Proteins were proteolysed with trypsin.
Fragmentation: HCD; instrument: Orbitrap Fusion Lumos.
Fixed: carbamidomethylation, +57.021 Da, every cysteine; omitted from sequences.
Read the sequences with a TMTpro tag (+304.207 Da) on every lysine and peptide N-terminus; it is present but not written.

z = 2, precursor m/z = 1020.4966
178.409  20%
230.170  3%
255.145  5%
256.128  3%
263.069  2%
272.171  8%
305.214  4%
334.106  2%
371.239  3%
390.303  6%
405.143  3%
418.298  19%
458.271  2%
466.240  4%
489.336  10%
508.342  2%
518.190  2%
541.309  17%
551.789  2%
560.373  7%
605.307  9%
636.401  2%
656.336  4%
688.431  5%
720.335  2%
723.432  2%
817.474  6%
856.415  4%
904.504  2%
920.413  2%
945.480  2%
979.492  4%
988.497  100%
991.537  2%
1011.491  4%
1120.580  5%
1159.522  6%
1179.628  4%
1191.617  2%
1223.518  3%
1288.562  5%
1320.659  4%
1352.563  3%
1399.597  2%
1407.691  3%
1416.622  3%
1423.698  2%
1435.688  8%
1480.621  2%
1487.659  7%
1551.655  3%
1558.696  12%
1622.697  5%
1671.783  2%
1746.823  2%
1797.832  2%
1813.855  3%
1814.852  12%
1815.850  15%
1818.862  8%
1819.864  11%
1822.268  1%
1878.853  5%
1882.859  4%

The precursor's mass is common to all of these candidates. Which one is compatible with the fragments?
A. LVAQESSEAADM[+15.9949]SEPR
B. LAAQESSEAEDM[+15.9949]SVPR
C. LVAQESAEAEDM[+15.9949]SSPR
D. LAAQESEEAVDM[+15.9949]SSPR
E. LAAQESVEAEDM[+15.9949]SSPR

Option B.

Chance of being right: 0.99
Interpreted peaks:
272.171 → y2+
371.239 → y3+
458.271 → y4+
605.307 → y5+
720.335 → y6+
920.413 → y8+
1223.518 → y11+
1352.563 → y12+
1480.621 → y13+
1551.655 → y14+
1622.697 → y15+
418.298 → b1+
489.336 → b2+
560.373 → b3+
688.431 → b4+
817.474 → b5+
904.504 → b6+
991.537 → b7+
1120.580 → b8+
1191.617 → b9+
1320.659 → b10+
1435.688 → b11+
255.145 → y2-NH3+
541.309 → y5-CH4SO+
656.336 → y6-CH4SO+
856.415 → y8-CH4SO+
1159.522 → y11-CH4SO+
1288.562 → y12-CH4SO+
1416.622 → y13-CH4SO+
1487.659 → y14-CH4SO+
1558.696 → y15-CH4SO+
390.303 → a1+
1407.691 → a11+
988.497 → precursor-CH4SO++
1011.491 → precursor-H2O++
305.214 → intact tag